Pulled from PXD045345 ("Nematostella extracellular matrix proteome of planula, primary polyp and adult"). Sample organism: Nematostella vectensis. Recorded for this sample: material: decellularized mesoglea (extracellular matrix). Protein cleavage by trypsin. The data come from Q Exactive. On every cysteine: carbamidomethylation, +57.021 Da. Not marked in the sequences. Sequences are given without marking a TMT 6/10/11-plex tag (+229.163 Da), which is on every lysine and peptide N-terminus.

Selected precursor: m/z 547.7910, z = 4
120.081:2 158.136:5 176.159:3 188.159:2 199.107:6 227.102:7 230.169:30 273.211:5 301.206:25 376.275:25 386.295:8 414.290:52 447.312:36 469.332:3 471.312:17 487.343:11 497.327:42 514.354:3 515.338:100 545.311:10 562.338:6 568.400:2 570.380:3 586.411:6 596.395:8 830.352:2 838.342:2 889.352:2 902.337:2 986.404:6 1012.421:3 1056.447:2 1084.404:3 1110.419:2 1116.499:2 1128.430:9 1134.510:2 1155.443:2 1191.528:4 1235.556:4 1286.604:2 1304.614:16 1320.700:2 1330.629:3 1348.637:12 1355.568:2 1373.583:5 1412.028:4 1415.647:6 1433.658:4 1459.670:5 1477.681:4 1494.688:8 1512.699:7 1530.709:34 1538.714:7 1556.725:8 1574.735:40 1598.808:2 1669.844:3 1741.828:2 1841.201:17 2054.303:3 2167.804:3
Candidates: {"ALTVPELTQQMFDAK with a calcium ion in place of two protons (+37.947 Da) (unlocalised)": 0.90}
Fragment assignments: {"120.081": "imm(F)", "199.107": "internal PE-CO", "227.102": "internal PE", "230.169": "intact tag", "273.211": "a1", "301.206": "b1", "376.275": "y1", "386.295": "a2", "414.290": "b2", "447.312": "y2", "487.343": "a3", "497.327": "b3-H2O", "515.338": "b3", "596.395": "b4-H2O", "1116.499": "y7-H2O", "1134.510": "y7", "1235.556": "y8", "1330.629": "y9-H2O", "1348.637": "y9", "1459.670": "y10-H2O", "1477.681": "y10", "1556.725": "y11-H2O", "1574.735": "y11", "1741.828": "b13"}